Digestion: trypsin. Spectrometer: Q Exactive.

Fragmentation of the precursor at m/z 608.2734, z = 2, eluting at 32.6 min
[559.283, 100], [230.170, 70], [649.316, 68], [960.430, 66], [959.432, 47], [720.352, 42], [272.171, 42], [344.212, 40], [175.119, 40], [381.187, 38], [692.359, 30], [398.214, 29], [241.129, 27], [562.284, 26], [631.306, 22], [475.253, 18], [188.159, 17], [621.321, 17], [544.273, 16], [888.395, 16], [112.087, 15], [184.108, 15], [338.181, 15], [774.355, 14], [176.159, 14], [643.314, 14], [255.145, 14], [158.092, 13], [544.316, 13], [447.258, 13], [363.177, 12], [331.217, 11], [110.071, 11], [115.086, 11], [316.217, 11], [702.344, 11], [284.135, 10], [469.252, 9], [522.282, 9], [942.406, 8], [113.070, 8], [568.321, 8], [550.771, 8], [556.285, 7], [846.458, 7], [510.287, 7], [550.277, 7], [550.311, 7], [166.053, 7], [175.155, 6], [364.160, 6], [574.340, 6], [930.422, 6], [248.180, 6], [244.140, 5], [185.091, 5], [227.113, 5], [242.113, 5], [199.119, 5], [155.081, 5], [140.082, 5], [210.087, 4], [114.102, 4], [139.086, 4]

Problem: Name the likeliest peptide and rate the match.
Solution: {"[TMT6plex]-NMSSAPGS[Phospho]R": "99%"}

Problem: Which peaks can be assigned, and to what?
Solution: 112.087 imm. R-17; 155.081 internal PG; 158.092 y1-17; 175.119 y1; 230.170 tag ion; 244.140 y2-98; 316.217 a1; 344.212 b1; 398.214 y4-98; 447.258 a2; 469.252 y5-98; 475.253 b2; 544.273 b3-18; 556.285 y6-98; 559.283 precursor-98(2+); 562.284 b3; 621.321 a4; 631.306 b4-18; 643.314 y7-98; 649.316 b4; 692.359 a5; 702.344 b5-18; 720.352 b5; 774.355 y8-98

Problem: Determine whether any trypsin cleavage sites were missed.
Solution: Missed sites: 0.